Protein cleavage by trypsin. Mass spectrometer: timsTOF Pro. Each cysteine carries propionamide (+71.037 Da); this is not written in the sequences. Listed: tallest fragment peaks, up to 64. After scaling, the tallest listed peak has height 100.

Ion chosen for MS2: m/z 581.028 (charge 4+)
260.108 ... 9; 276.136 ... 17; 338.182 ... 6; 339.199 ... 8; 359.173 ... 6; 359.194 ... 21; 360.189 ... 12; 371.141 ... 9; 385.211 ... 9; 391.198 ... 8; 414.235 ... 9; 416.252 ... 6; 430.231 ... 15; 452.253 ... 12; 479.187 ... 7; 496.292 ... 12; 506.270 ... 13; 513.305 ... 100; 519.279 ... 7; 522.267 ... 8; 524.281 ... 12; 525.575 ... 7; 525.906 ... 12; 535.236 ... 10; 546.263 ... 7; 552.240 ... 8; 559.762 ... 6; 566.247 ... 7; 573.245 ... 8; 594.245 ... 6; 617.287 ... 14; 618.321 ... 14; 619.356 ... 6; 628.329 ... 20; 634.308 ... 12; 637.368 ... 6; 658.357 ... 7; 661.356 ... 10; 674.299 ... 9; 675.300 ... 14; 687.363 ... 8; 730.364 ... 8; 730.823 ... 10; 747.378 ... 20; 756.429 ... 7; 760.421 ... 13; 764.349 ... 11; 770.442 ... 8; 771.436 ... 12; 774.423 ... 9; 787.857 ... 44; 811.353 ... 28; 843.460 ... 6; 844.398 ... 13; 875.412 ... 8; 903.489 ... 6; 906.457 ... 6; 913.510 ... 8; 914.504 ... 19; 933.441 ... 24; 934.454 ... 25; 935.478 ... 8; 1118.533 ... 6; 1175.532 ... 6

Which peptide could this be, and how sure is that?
{"FQMQVLPQCGHAVHEDAPDK": 0.99}

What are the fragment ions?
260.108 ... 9 [unassigned]; 276.136 ... 17 [b2]; 338.182 ... 6 [unassigned]; 339.199 ... 8 [unassigned]; 359.173 ... 6 [internal-MQV]; 359.194 ... 21 [y3]; 360.189 ... 12 [unassigned]; 371.141 ... 9 [unassigned]; 385.211 ... 9 [unassigned]; 391.198 ... 8 [unassigned]; 414.235 ... 9 [unassigned]; 416.252 ... 6 [unassigned]; 430.231 ... 15 [y4]; 452.253 ... 12 [unassigned]; 479.187 ... 7 [unassigned]; 496.292 ... 12 [unassigned]; 506.270 ... 13 [unassigned]; 513.305 ... 100 [unassigned]; 519.279 ... 7 [unassigned]; 522.267 ... 8 [unassigned]; 524.281 ... 12 [unassigned]; 525.575 ... 7 [y14+++]; 525.906 ... 12 [y14+++ M+1]; 535.236 ... 10 [b4]; 546.263 ... 7 [unassigned]; 552.240 ... 8 [unassigned]; 559.762 ... 6 [y10++]; 566.247 ... 7 [unassigned]; 573.245 ... 8 [unassigned]; 594.245 ... 6 [internal-PQCGH]; 617.287 ... 14 [b5-NH3]; 618.321 ... 14 [unassigned]; 619.356 ... 6 [unassigned]; 628.329 ... 20 [unassigned]; 634.308 ... 12 [b5]; 637.368 ... 6 [unassigned]; 658.357 ... 7 [unassigned]; 661.356 ... 10 [unassigned]; 674.299 ... 9 [y6]; 675.300 ... 14 [y12++]; 687.363 ... 8 [unassigned]; 730.364 ... 8 [b6-NH3]; 730.823 ... 10 [y13-NH3++]; 747.378 ... 20 [b6]; 756.429 ... 7 [unassigned]; 760.421 ... 13 [unassigned]; 764.349 ... 11 [unassigned]; 770.442 ... 8 [unassigned]; 771.436 ... 12 [unassigned]; 774.423 ... 9 [unassigned]; 787.857 ... 44 [y14++]; 811.353 ... 28 [y7]; 843.460 ... 6 [unassigned]; 844.398 ... 13 [y15++]; 875.412 ... 8 [unassigned]; 903.489 ... 6 [unassigned]; 906.457 ... 6 [unassigned]; 913.510 ... 8 [unassigned]; 914.504 ... 19 [unassigned]; 933.441 ... 24 [unassigned]; 934.454 ... 25 [unassigned]; 935.478 ... 8 [unassigned]; 1118.533 ... 6 [y10]; 1175.532 ... 6 [y11]
Probable co-eluting peptide: SVHSLISDFKDPPTAK, 3+, precursor 581.31. Ions: y4 416.252, y5 513.305, b5 524.281, y6 628.329, b6 637.368, y7 756.429